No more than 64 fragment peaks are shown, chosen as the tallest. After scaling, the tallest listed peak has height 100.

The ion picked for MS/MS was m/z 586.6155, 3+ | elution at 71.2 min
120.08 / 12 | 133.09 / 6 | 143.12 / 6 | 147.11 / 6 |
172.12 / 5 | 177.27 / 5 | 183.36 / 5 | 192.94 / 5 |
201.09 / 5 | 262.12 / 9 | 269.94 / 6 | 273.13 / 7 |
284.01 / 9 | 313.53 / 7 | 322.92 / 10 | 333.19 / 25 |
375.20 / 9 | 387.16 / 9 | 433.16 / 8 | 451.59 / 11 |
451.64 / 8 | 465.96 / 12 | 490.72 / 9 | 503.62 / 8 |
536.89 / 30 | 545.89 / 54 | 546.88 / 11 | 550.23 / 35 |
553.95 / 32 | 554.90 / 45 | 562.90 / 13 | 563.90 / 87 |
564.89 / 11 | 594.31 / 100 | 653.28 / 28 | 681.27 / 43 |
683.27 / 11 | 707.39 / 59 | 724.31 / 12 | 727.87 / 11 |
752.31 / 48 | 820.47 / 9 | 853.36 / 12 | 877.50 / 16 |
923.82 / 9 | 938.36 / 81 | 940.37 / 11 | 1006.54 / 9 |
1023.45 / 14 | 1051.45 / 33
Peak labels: 147.11 is y1 | 333.19 is y2 | 594.31 is y4 | 707.39 is y5 | 820.47 is y6 | 877.50 is y7 | 1006.54 is y8 | 387.16 is b3 | 550.23 is b4 | 681.27 is b5 | 752.31 is b6 | 938.36 is b8 | 1051.45 is b9 | 653.28 is a5 | 724.31 is a6 | 201.09 is int AE | 262.12 is int FN | 120.08 is F immonium
Interpretation: DRDYMAEGLIFNWK, very high
Mods: none
Precursor mass error: +0.2 ppm
Organism: Homo sapiens
Neutral mass: 1756.825 Da
Order not shown by the fragments: D1-D3, F11-N12

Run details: The sample was taken from Homo sapiens. Proteins were subjected to digestion with trypsin. Ion dissociation was performed by HCD.